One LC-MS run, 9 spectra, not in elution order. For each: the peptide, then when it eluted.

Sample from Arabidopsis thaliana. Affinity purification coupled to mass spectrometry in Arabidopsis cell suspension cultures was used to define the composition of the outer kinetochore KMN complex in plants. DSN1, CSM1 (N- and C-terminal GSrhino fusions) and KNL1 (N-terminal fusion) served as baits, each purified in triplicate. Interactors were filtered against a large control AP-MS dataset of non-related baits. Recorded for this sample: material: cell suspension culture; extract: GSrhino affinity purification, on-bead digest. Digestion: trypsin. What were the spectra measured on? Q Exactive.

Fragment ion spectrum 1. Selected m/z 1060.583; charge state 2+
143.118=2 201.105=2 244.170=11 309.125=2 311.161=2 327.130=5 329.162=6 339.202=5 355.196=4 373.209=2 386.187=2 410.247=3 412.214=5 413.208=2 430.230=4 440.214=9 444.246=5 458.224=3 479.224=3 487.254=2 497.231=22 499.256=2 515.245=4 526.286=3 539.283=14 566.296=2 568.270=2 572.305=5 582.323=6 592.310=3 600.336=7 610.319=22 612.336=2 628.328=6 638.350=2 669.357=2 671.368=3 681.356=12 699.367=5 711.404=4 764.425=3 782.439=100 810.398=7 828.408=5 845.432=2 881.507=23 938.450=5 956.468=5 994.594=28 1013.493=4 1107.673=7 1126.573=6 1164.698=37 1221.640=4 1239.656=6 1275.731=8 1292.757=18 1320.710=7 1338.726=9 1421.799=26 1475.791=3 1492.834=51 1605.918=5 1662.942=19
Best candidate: EGTGLGIAEQGILVPLQAEPK
Match confidence: 99%
Lower-ranked matches: none close
Peak identities: y_3 +EPK at 373.209; y_4 +A at 444.246; y_5 +Q at 572.305; y_7 +PL at 782.439; y_8 +V at 881.507; y_9 +L at 994.594; y_10 +I at 1107.673; y_11 +G at 1164.698; y_12 +Q at 1292.757; y_13 +E at 1421.799; y_13^2+ at 711.404; y_14 +A at 1492.834; y_15 +I at 1605.918; y_16 +G at 1662.942; b_5 at 458.224; b_6 +G at 515.245; b_7 +I at 628.328; b_8 +A at 699.367; b_9 +E at 828.408; b_10 +Q at 956.468; b_11 +G at 1013.493; b_12 +I at 1126.573; b_13 +L at 1239.656; b_14 +V at 1338.726; y_3-H2O at 355.196; y_7-H2O at 764.425; y_12-NH3 at 1275.731; b_4-H2O at 327.130; b_5-H2O at 440.214; b_6-H2O at 497.231; b_7-H2O at 610.319; b_8-H2O at 681.356; b_9-H2O at 810.398; b_10-H2O at 938.450; b_13-H2O at 1221.640; b_14-H2O at 1320.710; a_5 at 430.230; a_6 at 487.254; a_7 at 600.336; a_8 at 671.368; PLQ internal at 339.202; PLQAE internal at 539.283
Eluted at 44.8 min

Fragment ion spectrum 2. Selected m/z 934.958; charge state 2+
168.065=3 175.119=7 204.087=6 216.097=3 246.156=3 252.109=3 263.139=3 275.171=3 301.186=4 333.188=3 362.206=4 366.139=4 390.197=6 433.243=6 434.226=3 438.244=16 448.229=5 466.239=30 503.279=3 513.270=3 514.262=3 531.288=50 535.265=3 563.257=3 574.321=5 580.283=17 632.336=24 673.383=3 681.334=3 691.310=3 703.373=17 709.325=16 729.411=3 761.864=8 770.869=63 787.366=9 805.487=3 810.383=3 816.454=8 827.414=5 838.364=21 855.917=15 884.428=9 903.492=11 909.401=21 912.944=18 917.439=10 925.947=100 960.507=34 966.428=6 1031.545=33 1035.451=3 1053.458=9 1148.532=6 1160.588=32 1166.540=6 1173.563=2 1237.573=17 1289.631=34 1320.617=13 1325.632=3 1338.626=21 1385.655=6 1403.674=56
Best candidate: TGGLHNEEAGSLATPTSAR
Match confidence: 99%
Lower-ranked matches: none close
Peak identities: y_1 +R at 175.119; y_2 +A at 246.156; y_3 +S at 333.188; y_5 +PT at 531.288; y_6 +T at 632.336; y_7 +A at 703.373; y_8 +L at 816.454; y_9 +S at 903.492; y_10 +G at 960.507; y_11 +A at 1031.545; y_12 +E at 1160.588; y_13 +E at 1289.631; y_14 +N at 1403.674; y_15^2+ +H at 770.869; y_16^2+ +L at 827.414; y_17^2+ +G at 855.917; y_18^2+ +G at 884.428; b_3 +TGG at 216.097; b_5 +LH at 466.239; b_6 +N at 580.283; b_7 +E at 709.325; b_8 +E at 838.364; b_9 +A at 909.401; b_10 +G at 966.428; b_11 +S at 1053.458; b_12 +L at 1166.540; b_13 +A at 1237.573; b_14 +T at 1338.626; y_5-NH3 at 514.262; y_14-H2O at 1385.655; y_15-H2O^2+ at 761.864; b_5-H2O at 448.229; b_6-NH3 at 563.257; b_7-H2O at 691.310; b_11-H2O at 1035.451; b_12-H2O at 1148.532; b_14-H2O at 1320.617; a_5 at 438.244; a_7 at 681.334; parent-H2O^2+ at 925.947; HN internal at 252.109
Eluted at 23.3 min

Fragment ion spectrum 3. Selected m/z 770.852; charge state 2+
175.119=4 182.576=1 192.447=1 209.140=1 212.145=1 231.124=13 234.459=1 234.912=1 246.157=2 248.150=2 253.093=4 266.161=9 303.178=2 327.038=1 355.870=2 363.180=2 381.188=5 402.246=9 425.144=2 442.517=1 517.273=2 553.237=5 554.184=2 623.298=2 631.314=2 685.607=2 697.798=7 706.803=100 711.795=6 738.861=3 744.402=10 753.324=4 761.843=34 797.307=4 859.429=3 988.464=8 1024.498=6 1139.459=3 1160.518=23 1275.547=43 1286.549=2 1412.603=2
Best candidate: KHDGDEDLNDVQR
Match confidence: 99%
Lower-ranked matches: none close
Peak identities: y_1 +R at 175.119; y_2 +Q at 303.178; y_3 +V at 402.246; y_4 +D at 517.273; y_5 +N at 631.314; y_6 +L at 744.402; y_7 +D at 859.429; y_8 +E at 988.464; y_10 +GD at 1160.518; y_11 +D at 1275.547; y_12 +H at 1412.603; y_12^2+ at 706.803; b_2 +KH at 266.161; b_3 +D at 381.188; b_5 +GD at 553.237; b_7 +ED at 797.307; b_10 +LND at 1139.459; y_12-H2O^2+ at 697.798; b_2-H2O at 248.150; b_3-H2O at 363.180; parent-H2O^2+ at 761.843; HD internal at 253.093; HDGD internal at 425.144
Eluted at 14.3 min

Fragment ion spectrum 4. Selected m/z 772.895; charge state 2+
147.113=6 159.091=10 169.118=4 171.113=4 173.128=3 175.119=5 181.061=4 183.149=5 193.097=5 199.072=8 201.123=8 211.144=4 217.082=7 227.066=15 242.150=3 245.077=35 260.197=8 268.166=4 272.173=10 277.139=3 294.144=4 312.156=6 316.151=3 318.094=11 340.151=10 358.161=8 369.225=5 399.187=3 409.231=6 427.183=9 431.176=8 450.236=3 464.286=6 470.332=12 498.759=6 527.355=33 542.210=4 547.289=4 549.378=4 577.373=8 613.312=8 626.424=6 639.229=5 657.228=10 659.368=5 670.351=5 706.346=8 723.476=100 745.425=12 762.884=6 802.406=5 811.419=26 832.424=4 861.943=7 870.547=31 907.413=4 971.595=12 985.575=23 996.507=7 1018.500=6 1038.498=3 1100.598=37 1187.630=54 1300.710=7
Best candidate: EDLSDDFPVGPLIK
Match confidence: 99%
Lower-ranked matches: none close
Peak identities: y_1 +K at 147.113; y_2 +I at 260.197; y_4 +PL at 470.332; y_5 +G at 527.355; y_6 +V at 626.424; y_7 +P at 723.476; y_8 +F at 870.547; y_9 +D at 985.575; y_10 +D at 1100.598; y_11 +S at 1187.630; y_12 +L at 1300.710; b_2 +ED at 245.077; b_3 +L at 358.161; b_2-H2O at 227.066; b_3-H2O at 340.151; b_4-H2O at 427.183; b_5-H2O at 542.210; a_2 at 217.082; LS-CO internal at 173.128; PL-CO internal at 183.149; LS internal at 201.123; PL internal at 211.144; GPL internal at 268.166; DLS internal at 316.151; SDD internal at 318.094; DLSD internal at 431.176; PVGPL internal at 464.286; PVGPLI internal at 577.373
Eluted at 44.3 min

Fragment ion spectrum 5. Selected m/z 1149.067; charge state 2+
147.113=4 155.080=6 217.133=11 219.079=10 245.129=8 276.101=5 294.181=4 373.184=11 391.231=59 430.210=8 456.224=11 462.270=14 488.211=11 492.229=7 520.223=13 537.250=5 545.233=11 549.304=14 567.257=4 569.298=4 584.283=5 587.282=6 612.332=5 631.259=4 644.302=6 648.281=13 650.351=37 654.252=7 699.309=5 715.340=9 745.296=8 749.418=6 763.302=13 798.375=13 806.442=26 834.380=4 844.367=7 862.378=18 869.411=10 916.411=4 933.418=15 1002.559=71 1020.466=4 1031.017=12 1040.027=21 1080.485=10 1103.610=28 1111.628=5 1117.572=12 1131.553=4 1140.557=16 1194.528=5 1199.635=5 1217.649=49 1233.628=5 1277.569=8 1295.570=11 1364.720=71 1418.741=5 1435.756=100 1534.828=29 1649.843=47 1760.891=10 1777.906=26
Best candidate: M[Oxidation]AGPFQDVAFNTPVGVTSAPFK
Match confidence: 99%
Lower-ranked matches: none close
Peak identities: y_1 +K at 147.113; y_2 +F at 294.181; y_3 +P at 391.231; y_4 +A at 462.270; y_5 +S at 549.304; y_6 +T at 650.351; y_7 +V at 749.418; y_8 +G at 806.442; y_10 +PV at 1002.559; y_11 +T at 1103.610; y_12 +N at 1217.649; y_13 +F at 1364.720; y_14 +A at 1435.756; y_15 +V at 1534.828; y_16 +D at 1649.843; y_17 +Q at 1777.906; y_20^2+ +GPF at 1040.027; b_2 +M[Oxidation]A at 219.079; b_3 +G at 276.101; b_5 +PF at 520.223; b_6 +Q at 648.281; b_7 +D at 763.302; b_8 +V at 862.378; b_9 +A at 933.418; b_10 +F at 1080.485; b_11 +N at 1194.528; b_12 +T at 1295.570; y_12-H2O at 1199.635; y_14-NH3 at 1418.741; y_17-NH3 at 1760.891; y_20-H2O^2+ at 1031.017; b_2-CH4SO at 155.080; b_5-CH4SO at 456.224; b_6-CH4SO at 584.283; b_6-NH3 at 631.259; b_7-CH4SO at 699.309; b_7-H2O at 745.296; b_8-CH4SO at 798.375; b_8-H2O at 844.367; b_9-CH4SO at 869.411; b_12-H2O at 1277.569; a_5 at 492.229; a_8 at 834.380; parent-NH3^2+ at 1140.557; PF-CO internal at 217.133; PF internal at 245.129; PFQ internal at 373.184; GPFQ internal at 430.210; PFQD internal at 488.211; PFQDV internal at 587.282
Eluted at 44.9 min

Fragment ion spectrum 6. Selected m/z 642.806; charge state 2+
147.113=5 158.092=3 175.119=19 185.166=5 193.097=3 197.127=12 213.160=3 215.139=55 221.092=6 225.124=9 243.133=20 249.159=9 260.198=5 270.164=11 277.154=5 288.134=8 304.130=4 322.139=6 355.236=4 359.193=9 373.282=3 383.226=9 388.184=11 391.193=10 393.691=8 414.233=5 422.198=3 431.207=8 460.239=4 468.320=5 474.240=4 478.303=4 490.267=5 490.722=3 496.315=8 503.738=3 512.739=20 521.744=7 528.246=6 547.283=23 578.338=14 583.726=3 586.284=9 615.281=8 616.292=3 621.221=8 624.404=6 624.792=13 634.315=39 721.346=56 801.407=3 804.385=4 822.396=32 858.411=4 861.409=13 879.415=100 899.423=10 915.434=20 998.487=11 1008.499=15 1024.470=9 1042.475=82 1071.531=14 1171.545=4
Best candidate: ELYGTSSGVTDR
Match confidence: 99%
Lower-ranked matches: none close
Peak identities: y_1 +R at 175.119; y_3 +TD at 391.193; y_5 +GV at 547.283; y_6 +S at 634.315; y_7 +S at 721.346; y_8 +T at 822.396; y_9 +G at 879.415; y_10 +Y at 1042.475; y_10^2+ at 521.744; b_2 +EL at 243.133; y_1-NH3 at 158.092; y_8-H2O at 804.385; y_9-H2O at 861.409; y_9-H2O^2+ at 431.207; y_10-H2O at 1024.470; y_10-H2O^2+ at 512.739; b_2-H2O at 225.124; b_3-H2O at 388.184; a_2 at 215.139; YG-CO internal at 193.097; YG internal at 221.092; LY-CO internal at 249.159; LY internal at 277.154; YGT-H2O internal at 304.130; YGT internal at 322.139
Eluted at 20.4 min

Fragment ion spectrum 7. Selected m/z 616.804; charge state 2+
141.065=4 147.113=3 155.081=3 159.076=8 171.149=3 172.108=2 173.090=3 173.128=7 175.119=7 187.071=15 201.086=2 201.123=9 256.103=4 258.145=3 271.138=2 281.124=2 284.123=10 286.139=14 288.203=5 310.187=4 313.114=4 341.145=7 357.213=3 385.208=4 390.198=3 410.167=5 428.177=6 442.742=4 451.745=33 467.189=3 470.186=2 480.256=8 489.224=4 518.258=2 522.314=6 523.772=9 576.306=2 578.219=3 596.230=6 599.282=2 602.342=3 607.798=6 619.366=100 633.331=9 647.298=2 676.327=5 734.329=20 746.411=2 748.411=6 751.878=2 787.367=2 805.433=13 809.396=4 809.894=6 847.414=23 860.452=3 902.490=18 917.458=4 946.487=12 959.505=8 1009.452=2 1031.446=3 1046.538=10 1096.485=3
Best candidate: GESGPGEPPHLR
Match confidence: 99%
Lower-ranked matches: none close
Peak identities: y_1 +R at 175.119; y_2 +L at 288.203; y_4 +PH at 522.314; y_5 +P at 619.366; y_6 +E at 748.411; y_7 +G at 805.433; y_8 +P at 902.490; y_8^2+ at 451.745; y_9 +G at 959.505; y_9^2+ at 480.256; y_10 +S at 1046.538; y_10^2+ at 523.772; b_2 +GE at 187.071; b_5 +SGP at 428.177; y_5-NH3 at 602.342; y_8-H2O^2+ at 442.742; b_4-H2O at 313.114; b_5-H2O at 410.167; b_6-H2O at 467.189; b_7-H2O at 596.230; a_2 at 159.076; parent-H2O^2+ at 607.798; GP internal at 155.081; PGE internal at 284.123; GPGE internal at 341.145
Eluted at 17.8 min

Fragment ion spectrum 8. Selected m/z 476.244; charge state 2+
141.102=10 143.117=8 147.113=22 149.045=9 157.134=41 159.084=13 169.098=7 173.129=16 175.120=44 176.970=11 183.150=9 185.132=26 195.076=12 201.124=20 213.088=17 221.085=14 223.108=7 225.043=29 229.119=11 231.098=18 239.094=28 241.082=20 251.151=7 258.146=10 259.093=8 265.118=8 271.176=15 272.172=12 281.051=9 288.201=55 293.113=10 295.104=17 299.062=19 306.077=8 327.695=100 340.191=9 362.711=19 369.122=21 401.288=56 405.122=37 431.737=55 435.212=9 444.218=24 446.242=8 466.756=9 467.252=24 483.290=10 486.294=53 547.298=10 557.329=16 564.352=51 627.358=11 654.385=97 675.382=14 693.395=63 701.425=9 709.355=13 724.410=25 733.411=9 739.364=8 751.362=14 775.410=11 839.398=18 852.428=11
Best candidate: EEEYIIR
Match confidence: 90%
Lower-ranked matches: none close
Peak identities: y_1 +R at 175.120; y_2 +I at 288.201; y_3 +I at 401.288; y_4 +Y at 564.352; y_5 +E at 693.395; b_2 +EE at 259.093; y_2-NH3 at 271.176; y_5-H2O at 675.382; b_2-H2O at 241.082; a_2 at 231.098
Eluted at 24.4 min

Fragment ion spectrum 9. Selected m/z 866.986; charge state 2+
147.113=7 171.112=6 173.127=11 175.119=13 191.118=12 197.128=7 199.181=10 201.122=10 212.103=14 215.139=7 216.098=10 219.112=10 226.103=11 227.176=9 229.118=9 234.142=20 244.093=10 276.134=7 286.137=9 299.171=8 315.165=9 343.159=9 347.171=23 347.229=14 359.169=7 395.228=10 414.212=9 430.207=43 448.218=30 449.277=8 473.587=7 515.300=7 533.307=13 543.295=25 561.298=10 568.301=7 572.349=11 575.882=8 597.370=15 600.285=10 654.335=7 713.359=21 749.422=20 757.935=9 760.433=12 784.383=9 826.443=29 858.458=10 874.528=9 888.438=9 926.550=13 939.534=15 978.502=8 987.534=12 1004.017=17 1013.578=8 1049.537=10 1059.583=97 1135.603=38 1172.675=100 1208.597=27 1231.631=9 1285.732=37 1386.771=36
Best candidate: AFQTILGEIYHIISK
Match confidence: 99%
Lower-ranked matches: none close
Peak identities: y_1 +K at 147.113; y_2 +S at 234.142; y_3 +I at 347.229; y_5 +HI at 597.370; y_6 +Y at 760.433; y_9 +GEI at 1059.583; y_10 +L at 1172.675; y_13^2+ +QTI at 757.935; b_2 +AF at 219.112; b_3 +Q at 347.171; b_4 +T at 448.218; b_5 +I at 561.298; y_13-NH3^2+ at 749.422; b_4-H2O at 430.207; b_5-H2O at 543.295; a_2 at 191.118; a_5 at 533.307; LG internal at 171.112; IS-CO internal at 173.127; TI-H2O internal at 197.128; IL-CO internal at 199.181; IS internal at 201.122; TI internal at 215.139; IL internal at 227.176; FQ internal at 276.134; IYH internal at 414.212
Eluted at 48.9 min